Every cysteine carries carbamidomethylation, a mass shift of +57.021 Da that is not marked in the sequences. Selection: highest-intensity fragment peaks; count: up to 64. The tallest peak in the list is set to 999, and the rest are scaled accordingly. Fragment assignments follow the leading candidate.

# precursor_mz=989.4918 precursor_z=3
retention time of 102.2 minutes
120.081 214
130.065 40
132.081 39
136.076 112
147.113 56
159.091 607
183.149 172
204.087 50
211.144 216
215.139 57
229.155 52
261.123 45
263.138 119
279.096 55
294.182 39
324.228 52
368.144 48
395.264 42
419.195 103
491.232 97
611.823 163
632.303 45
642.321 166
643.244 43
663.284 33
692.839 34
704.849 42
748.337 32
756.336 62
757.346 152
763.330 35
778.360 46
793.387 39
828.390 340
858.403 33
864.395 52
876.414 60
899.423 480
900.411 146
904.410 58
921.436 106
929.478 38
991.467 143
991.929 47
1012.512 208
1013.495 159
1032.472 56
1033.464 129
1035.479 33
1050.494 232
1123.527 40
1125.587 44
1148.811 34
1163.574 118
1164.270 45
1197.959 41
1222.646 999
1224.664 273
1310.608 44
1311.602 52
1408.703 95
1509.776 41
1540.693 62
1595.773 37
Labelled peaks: imm. F at 120.081, imm. Y at 136.076, y(1) at 147.113, imm. W at 159.091, int PL-28 at 183.149, int PL at 211.144, int PY at 261.123, y(2) at 294.182, int PLI at 324.228, int PLIA at 395.264, b(4) at 419.195, y(12)(2+) at 611.823, y(6) at 642.321, b(6)-17 at 663.284, y(7) at 757.346, b(7) at 793.387, y(8) at 828.390, y(9) at 899.423, b(8)-17 at 904.410, b(8) at 921.436, y(10) at 1012.512, b(9)-18 at 1032.472, b(9)-17 at 1033.464, b(9) at 1050.494, y(11) at 1125.587, y(12) at 1222.646, b(11) at 1310.608, b(11) isotope at 1311.602, y(13) at 1408.703, y(14) at 1509.776, b(13)-18 at 1540.693
Proposed peptide: SALM(ox)FNLQEPYFTWPLIAADGGYAFK
Estimated confidence: very strong, 99%
Close rivals: none in contention
Modified residues: oxidation on M4 | Monoisotopic mass: 2965.4361 Da | Intensity explained: 70% | Bond coverage: 16 of 25 | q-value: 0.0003 | Source protein: Maltose/maltodextrin-binding periplasmic protein (malE, P0AEX9) | Location: 171-196 | Observed mass: 2965.454 Da

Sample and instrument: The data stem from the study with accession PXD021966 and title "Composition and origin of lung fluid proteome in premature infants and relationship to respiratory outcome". The sample derives from Homo sapiens. The digest was prepared with trypsin. Note that the data were acquired on Q Exactive with HCD fragmentation.